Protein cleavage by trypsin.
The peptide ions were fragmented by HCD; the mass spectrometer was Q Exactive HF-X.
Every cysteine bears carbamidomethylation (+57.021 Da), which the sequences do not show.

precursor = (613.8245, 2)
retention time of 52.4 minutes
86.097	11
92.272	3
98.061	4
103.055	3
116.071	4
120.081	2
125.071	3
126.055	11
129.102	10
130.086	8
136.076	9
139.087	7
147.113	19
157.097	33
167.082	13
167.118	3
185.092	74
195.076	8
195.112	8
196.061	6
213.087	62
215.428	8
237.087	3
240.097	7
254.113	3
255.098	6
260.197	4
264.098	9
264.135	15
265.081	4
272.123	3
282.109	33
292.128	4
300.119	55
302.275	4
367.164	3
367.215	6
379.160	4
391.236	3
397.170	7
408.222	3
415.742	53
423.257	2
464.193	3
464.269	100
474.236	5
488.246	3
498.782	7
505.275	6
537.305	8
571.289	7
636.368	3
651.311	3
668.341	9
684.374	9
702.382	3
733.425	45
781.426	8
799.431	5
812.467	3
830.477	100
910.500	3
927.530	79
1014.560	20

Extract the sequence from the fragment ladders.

Since the precursor at m/z 613.8245 has charge 2+, its neutral mass is 1225.634 Da.

Stepping through the y ions from the C-terminus, beginning from water plus a proton (19.018):
y1 147.113: +128.095 = K
y2 260.197: +113.084 = L/I
y3 423.257: +163.060 = Y
y4 537.305: +114.048 = N
y5 636.368: +99.063 = V
y6 733.425: +97.057 = P
y7 830.477: +97.052 = P
y8 927.530: +97.053 = P
y9 1014.560: +87.030 = S
Delta (MH+ - last y): 212.08 = a gap that could be D + P

b fragments, read from the N-terminus, starting with one proton (1.007):
b2 213.087: +212.080 = a gap that could be D + P
b3 300.119: +87.032 = S
b4 397.170: +97.051 = P

Combined: <212.080>SPPPVNYLK. These steps give only the mass of each gap. I and L are not distinguished.

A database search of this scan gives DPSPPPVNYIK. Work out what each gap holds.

212.080: DP, 212.080 by calculation
Peptide mass: 1225.634 Da (calculated).

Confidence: 99%
Peak identities:
y1 +K: 147.11
y2 +I: 260.20
y3 +Y: 423.26
y4 +N: 537.31
y5 +V: 636.37
y6 +P: 733.43
y6(2+): 367.22
y7 +P: 830.48
y7(2+): 415.74
y8 +P: 927.53
y8(2+): 464.27
y9 +S: 1014.56
b2 +DP: 213.09
b3 +S: 300.12
b4 +P: 397.17
y1-H2O: 129.10
y1-NH3: 130.09
y8-NH3: 910.50
y9-H2O(2+): 498.78
b2-H2O: 195.08
b3-H2O: 282.11
b4-H2O: 379.16
a2: 185.09
a3: 272.12
int PP-CO: 167.12
int PP: 195.11
int PPPV: 391.24
int PPVN: 408.22
int PVNY: 474.24
int PPPVN: 505.28
int PPVNY: 571.29
int PPPVNY: 668.34
int PPVNYI: 684.37
imm. L/I: 86.10
imm. Y: 136.08